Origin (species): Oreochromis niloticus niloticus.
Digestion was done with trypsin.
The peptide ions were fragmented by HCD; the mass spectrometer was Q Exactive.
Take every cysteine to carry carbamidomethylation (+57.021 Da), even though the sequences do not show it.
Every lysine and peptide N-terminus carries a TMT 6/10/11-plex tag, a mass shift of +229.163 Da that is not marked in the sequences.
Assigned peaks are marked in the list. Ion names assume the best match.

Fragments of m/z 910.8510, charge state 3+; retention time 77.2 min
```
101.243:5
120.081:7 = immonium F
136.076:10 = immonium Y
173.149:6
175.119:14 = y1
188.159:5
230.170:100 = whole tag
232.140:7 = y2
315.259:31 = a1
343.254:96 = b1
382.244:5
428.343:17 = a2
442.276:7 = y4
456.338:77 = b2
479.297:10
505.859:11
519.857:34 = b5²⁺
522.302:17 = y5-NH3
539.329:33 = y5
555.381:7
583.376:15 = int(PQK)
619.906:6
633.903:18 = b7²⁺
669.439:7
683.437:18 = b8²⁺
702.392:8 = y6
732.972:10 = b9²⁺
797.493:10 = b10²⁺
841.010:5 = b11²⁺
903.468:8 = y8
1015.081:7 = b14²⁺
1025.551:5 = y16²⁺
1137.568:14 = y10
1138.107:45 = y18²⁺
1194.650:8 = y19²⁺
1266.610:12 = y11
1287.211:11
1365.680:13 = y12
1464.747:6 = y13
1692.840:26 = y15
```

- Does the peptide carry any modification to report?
  None to report.

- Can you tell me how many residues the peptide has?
  Residues: 20.

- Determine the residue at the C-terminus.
  Residue: arginine (R).

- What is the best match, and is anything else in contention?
  LIPQKPMVVESFSNYPPLGR [secure, 99%]

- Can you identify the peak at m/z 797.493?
  m/z 797.493, ion b10²⁺, the first 10 residues (LIPQKPMVVE), charge 2+.